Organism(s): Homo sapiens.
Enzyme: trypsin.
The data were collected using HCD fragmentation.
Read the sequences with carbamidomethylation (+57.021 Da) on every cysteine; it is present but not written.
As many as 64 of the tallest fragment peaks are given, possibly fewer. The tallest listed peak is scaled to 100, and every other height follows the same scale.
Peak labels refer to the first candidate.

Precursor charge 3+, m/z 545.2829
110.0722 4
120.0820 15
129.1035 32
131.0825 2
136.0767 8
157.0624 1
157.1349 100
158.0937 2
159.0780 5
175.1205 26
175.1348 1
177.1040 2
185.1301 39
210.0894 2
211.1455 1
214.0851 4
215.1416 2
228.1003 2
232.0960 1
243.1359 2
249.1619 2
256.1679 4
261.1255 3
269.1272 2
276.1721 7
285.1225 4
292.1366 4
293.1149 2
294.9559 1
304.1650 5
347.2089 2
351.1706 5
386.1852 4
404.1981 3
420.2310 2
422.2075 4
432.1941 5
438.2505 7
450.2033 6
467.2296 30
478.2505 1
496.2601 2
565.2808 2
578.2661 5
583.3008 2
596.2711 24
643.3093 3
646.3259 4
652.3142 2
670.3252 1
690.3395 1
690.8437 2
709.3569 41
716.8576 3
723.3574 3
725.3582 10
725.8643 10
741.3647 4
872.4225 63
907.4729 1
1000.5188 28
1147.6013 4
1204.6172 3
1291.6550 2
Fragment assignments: 175.1205 is y1, 304.1650 is y2, 467.2296 is y3, 596.2711 is y4, 709.3569 is y5, 872.4225 is y6, 1000.5188 is y7, 1204.6172 is y9, 1291.6550 is y10, 646.3259 is y10++, 725.3582 is y12++, 185.1301 is b2, 256.1679 is b3, 158.0937 is y1-NH3, 450.2033 is y3-NH3, 578.2661 is y4-H2O, 907.4729 is b9-H2O, 157.1349 is a2, 131.0825 is int. AS-CO, 159.0780 is int. AS, 214.0851 is int. SSG-H2O, 215.1416 is int. LE-CO, 232.0960 is int. SSG, 243.1359 is int. LE, 276.1721 is int. FK, 293.1149 is int. EY, 420.2310 is int. SGFK, 496.2601 is int. GFKY, 120.0820 is immonium F, 136.0767 is immonium Y, 725.8643 is y12++ isotope
Peptide: ALASSGFKYLEYER, 99%
Chemical formula: C75H112N18O23 | Backbone bonds with an ion: 11 of 13 | Species: Homo sapiens | Stretches of unproven order: A1-L2, G6-F7